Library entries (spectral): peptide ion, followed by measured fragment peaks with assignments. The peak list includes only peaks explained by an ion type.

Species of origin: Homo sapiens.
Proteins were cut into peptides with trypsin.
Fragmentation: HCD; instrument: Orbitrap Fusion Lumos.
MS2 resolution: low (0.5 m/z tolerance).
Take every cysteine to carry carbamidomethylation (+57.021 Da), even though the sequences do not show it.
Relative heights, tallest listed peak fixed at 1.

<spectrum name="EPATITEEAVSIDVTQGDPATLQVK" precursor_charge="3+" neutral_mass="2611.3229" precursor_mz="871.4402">
<mz_values>1371.72 1356.65 1158.58 1157.63 1128.58 1110.56 1056.58 1042.49 1041.54 1040.50 1039.51 1023.49 942.40 929.47 928.54 924.40 853.40 756.50 742.38 612.51 595.27 588.35 512.30 495.27 494.26 487.30 436.31 381.19 374.20 246.13</mz_values>
<intensity_values>0.12 0.12 0.51 0.44 0.12 0.24 0.27 0.33 0.44 0.17 0.21 0.10 0.37 0.59 0.86 0.18 0.13 1.00 0.11 0.12 0.13 0.15 0.18 0.11 0.28 0.20 0.12 0.20 0.17 0.17</intensity_values>
<assignment>"y13" "b13" "y22++" "y11" "b11" "b11-H2O" "y10" "b10 isotope" "b10" "y10-NH3 isotope" "y10-NH3" "b10-H2O" "b9" "y9 isotope" "y9" "b9-H2O" "b8-H2O or y8-H2O" "y7" "b7" "b12-H2O++" "b6-H2O" "y5" "b5" "b5-H2O isotope" "b5-H2O" "y4" "y8++ or b8++" "b4-H2O" "y3" "y2"</assignment>
</spectrum>
Confidence: highly likely